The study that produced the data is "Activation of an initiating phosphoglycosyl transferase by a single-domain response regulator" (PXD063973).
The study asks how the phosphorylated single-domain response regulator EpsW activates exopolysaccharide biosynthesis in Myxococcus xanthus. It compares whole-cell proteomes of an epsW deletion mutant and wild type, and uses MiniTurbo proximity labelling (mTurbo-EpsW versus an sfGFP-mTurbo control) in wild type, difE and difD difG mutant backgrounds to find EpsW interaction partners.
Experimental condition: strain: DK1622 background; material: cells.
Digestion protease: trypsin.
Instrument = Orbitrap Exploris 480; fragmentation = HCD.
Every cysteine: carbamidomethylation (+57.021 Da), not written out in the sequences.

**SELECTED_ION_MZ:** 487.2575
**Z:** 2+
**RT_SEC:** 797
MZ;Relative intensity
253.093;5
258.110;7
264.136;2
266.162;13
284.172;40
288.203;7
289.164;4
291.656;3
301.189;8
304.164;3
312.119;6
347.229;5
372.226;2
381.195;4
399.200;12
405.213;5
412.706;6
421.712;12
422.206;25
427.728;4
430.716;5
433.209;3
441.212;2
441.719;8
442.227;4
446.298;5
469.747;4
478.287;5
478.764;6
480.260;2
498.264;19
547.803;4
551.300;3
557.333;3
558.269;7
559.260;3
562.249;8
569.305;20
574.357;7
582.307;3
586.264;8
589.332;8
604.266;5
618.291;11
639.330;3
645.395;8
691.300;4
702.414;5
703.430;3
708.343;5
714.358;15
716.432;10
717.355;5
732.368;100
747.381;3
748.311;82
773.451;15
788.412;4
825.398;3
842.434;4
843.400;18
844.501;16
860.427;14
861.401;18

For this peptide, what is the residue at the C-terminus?
Lysine [K].

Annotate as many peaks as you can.
284.172 = y2 +HK, 399.200 = y3 +D, 498.264 = y4 +V, 569.305 = y5 +A, 732.368 = y6 +Y, 860.427 = y7 +Q, 430.716 = y7++, 405.213 = b3 +IQY, 266.162 = y2-H2O, 480.260 = y4-H2O, 714.358 = y6-H2O, 843.400 = y7-NH3, 421.712 = y7-H2O++, 422.206 = y7-NH3++, 253.093 = internal-DH

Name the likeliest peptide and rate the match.
1. IQYAVDHK | secure, 99%

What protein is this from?
Isocitrate dehydrogenase [NADP] (icd, Q1D6J3), residues 210 to 217.

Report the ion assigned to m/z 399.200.
The peak at m/z 399.200 belongs to y3, i.e. the last 3 residues (DHK), charge 1+.